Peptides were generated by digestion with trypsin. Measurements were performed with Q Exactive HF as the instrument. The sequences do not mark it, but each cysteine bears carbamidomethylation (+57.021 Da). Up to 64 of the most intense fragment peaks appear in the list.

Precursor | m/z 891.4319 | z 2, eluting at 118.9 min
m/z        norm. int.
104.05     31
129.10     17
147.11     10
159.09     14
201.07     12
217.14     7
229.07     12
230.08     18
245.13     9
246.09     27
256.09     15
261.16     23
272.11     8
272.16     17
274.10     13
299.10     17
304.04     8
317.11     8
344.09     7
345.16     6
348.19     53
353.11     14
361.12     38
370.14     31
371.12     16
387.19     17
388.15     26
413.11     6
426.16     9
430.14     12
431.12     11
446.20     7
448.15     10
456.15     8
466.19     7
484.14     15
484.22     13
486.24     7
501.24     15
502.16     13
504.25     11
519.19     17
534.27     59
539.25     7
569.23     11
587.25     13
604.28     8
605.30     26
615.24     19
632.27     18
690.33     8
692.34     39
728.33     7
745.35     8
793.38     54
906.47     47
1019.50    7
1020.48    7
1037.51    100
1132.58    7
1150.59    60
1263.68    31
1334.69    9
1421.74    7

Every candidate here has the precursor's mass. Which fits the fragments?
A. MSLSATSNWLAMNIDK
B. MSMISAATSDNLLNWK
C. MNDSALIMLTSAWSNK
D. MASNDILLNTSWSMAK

Answer: C, MNDSALIMLTSAWSNK.

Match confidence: near certain
Matched peaks: 147.11 (y1) | 261.16 (y2) | 348.19 (y3) | 534.27 (y4) | 605.30 (y5) | 692.34 (y6) | 793.38 (y7) | 906.47 (y8) | 1037.51 (y9) | 1150.59 (y10) | 1263.68 (y11) | 1421.74 (y13) | 246.09 (b2) | 361.12 (b3) | 448.15 (b4) | 519.19 (b5) | 632.27 (b6) | 745.35 (b7) | 129.10 (y1-18) | 1019.50 (y9-18) | 1020.48 (y9-17) | 1132.58 (y10-18) | 229.07 (b2-17) | 344.09 (b3-17) | 430.14 (b4-18) | 431.12 (b4-17) | 502.16 (b5-17) | 615.24 (b6-17) | 728.33 (b7-17) | 604.28 (a6) | 217.14 (internal IM-28) | 230.08 (internal ND) | 245.13 (internal IM) | 272.16 (internal SAL) | 299.10 (internal NDS-18) | 317.11 (internal NDS) | 345.16 (internal SAW) | 387.19 (internal DSAL) | 388.15 (internal NDSA) | 446.20 (internal TSAW) | 104.05 (imm. M) | 159.09 (imm. W)